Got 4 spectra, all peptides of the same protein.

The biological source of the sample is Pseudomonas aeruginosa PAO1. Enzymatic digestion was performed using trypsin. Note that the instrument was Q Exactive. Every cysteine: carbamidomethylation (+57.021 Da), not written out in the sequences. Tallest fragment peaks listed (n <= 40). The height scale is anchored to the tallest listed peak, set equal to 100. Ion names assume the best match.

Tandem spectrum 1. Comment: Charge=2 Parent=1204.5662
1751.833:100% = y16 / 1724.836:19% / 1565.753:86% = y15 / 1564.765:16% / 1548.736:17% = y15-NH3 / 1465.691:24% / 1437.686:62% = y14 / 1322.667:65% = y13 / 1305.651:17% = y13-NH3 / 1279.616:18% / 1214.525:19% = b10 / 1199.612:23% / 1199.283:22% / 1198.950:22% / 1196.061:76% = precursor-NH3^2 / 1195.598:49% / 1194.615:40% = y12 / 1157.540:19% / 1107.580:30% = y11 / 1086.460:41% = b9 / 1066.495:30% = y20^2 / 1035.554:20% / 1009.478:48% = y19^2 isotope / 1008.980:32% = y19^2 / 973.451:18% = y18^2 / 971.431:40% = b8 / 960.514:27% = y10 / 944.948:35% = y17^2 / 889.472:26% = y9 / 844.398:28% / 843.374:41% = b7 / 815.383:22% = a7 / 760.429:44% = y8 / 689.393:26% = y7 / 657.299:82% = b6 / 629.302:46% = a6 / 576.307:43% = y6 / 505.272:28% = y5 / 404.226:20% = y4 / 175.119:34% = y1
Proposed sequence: YLDAGHWQDQSFAEALATSAAR
Confidence: 0.99

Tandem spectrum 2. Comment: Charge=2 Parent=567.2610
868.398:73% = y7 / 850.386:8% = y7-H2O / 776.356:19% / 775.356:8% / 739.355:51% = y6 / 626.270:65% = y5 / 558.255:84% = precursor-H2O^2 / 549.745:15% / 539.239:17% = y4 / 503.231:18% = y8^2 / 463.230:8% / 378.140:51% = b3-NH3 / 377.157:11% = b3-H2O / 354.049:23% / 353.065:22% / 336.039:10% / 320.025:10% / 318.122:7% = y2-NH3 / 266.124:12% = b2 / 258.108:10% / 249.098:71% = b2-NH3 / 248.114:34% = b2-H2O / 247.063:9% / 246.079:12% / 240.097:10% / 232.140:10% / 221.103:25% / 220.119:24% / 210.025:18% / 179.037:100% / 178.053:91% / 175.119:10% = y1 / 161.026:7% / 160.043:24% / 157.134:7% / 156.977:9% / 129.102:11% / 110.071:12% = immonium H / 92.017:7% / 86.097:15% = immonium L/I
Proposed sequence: QHEISGFCR
Confidence: 0.99

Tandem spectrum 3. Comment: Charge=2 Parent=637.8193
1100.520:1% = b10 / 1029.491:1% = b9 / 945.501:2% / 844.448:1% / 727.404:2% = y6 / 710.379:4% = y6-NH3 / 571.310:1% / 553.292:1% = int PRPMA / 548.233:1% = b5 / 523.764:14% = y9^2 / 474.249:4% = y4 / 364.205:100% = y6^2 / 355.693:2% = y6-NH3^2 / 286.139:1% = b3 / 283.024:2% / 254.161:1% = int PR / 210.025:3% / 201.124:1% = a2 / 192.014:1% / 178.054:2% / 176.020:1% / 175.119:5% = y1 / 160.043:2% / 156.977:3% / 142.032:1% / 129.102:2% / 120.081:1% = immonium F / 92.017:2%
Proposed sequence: IDGFDPRPMAR
Confidence: 0.99

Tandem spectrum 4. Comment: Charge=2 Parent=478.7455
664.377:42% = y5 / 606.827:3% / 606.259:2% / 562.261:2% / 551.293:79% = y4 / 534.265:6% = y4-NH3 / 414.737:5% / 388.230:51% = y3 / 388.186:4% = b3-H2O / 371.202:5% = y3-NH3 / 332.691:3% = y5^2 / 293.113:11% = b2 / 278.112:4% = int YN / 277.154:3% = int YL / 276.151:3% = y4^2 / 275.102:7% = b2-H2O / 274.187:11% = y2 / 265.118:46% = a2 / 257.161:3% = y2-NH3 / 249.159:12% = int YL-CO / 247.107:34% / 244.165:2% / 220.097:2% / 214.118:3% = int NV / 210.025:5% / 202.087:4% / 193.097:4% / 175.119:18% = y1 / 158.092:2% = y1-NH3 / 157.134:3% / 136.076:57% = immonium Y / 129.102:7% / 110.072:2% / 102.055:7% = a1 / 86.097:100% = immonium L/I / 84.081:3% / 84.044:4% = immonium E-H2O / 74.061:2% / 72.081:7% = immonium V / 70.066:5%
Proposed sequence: EYLYNVR
Confidence: 0.99

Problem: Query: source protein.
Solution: Pyochelin synthase PchD (pchD, Q9HWG3).

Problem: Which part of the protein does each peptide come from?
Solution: YLDAGHWQDQSFAEALATSAAR (25-46), QHEISGFCR (120-128), IDGFDPRPMAR (141-151), EYLYNVR (216-222).

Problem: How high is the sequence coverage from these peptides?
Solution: Coverage: 49 of 547 residues, 9%.